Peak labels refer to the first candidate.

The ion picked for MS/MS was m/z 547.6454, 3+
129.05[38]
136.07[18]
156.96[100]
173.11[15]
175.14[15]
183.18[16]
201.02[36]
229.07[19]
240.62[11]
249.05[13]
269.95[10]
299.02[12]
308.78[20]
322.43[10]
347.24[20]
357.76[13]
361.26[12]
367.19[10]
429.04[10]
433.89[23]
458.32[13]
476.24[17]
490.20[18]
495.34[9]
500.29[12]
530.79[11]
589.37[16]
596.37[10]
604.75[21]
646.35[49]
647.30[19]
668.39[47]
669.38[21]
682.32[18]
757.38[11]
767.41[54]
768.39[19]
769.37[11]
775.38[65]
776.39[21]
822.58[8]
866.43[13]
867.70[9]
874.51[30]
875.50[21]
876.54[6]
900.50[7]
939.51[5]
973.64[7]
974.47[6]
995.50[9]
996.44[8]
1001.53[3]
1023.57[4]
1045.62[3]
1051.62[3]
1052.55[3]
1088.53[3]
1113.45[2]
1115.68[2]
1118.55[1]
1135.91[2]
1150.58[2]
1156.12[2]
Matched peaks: [(347.24, "y3+ +SLK"), (476.24, "y4+ +E"), (646.35, "y6+ +VA"), (775.38, "y7+ +E"), (874.51, "y8+ +V"), (973.64, "y9+ +V"), (500.29, "b5+"), (668.39, "b7+ +PA"), (767.41, "b8+ +V"), (866.43, "b9+ +V"), (433.89, "b9++"), (995.50, "b10+ +E"), (129.05, "y1-H2O+"), (458.32, "y4-H2O+"), (757.38, "y7-H2O+"), (682.32, "b14-H2O++"), (647.30, "y6+ isotope"), (669.38, "b7+ isotope"), (768.39, "b8+ isotope"), (776.39, "y7+ isotope"), (875.50, "y8+ isotope")]
Likeliest peptide: VKGQSPAVVEVAESLK
Estimated confidence: confident, 99%
Modifications: none; Error: -0.1 ppm; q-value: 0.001; Protein's organism: Mus musculus; Measured neutral mass: 1639.914 Da

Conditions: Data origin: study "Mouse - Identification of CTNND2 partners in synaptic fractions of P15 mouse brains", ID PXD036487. Source species: Mus musculus. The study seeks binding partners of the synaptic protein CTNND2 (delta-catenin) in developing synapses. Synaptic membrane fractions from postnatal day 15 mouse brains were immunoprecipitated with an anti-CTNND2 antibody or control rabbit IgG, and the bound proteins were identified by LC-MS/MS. Conditions of this sample: strain: Swiss; material: brain synaptic membrane fraction; time: postnatal day 15. Proteolysis was carried out with trypsin. Acquisition details: instrument Orbitrap Fusion, fragmentation HCD. MS2 resolution: low (0.5 m/z tolerance).